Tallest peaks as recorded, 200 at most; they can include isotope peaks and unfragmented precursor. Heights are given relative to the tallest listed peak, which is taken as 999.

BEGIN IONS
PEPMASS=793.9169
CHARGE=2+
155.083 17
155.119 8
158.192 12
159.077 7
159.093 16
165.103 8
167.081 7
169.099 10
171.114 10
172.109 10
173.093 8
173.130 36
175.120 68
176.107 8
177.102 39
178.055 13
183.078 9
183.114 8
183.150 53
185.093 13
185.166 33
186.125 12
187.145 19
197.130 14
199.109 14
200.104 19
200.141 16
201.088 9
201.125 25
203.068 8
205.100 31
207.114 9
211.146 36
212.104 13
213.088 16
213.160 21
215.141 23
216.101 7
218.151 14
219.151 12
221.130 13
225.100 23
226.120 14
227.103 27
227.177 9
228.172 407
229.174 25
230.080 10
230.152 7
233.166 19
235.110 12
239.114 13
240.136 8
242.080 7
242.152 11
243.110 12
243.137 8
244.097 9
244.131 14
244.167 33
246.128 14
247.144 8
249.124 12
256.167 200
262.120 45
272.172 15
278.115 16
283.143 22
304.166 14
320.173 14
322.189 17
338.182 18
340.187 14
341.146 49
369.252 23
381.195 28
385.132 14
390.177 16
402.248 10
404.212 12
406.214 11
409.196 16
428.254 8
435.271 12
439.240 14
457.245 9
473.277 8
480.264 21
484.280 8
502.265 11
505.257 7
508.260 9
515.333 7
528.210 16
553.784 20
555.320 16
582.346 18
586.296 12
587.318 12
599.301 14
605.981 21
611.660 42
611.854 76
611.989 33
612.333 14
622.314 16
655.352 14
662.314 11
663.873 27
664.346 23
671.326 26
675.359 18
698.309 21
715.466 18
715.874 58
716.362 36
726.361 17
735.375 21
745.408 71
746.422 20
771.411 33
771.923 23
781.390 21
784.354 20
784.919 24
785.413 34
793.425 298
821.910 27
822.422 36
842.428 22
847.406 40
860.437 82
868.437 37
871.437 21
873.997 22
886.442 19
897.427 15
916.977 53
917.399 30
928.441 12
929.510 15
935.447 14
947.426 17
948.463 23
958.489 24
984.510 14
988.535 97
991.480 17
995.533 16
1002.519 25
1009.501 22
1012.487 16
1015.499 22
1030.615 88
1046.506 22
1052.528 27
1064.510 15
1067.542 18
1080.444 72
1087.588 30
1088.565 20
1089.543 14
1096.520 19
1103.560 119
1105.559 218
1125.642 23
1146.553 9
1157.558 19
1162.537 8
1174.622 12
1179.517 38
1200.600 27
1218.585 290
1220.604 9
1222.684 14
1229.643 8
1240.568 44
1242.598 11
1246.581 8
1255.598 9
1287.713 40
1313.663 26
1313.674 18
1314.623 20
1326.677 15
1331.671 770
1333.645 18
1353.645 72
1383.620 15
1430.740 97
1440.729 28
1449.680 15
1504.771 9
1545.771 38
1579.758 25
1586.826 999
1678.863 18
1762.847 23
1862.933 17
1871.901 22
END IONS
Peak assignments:
mz,ion
175.120,y(1) +R
322.189,y(2) +F
435.271,y(3) +L
582.346,y(4) +F
745.408,y(5) +Y
860.437,y(6) +D
988.535,y(7) +K
1103.560,y(8) +D
1218.585,y(9) +D
1331.671,y(10) +L
1430.740,y(11) +V
715.874,y(11)^2+
256.167,b(2) +[Carbamidomethyl]-VV
369.252,b(3) +L
484.280,b(4) +D
842.428,b(7) +DKD
1313.663,y(10)-18
228.172,a(2)
784.919,precursor-18^2+
785.413,precursor-17^2+
1586.826,precursor
185.166,internal VL-28
213.160,internal VL
244.131,internal DK
229.174,a(2) M+1
Top candidate: [Carbamidomethyl]-VVLDDKDYFLFR
Reliability: 0.80
Precursor neutral mass: 1585.819 Da

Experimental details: Taxon: Homo sapiens. The proteins had been digested by trypsin. These spectra were measured on Orbitrap Exploris 480. Fragment m/z values are singly charged equivalents where a charge could be assigned, and as recorded otherwise.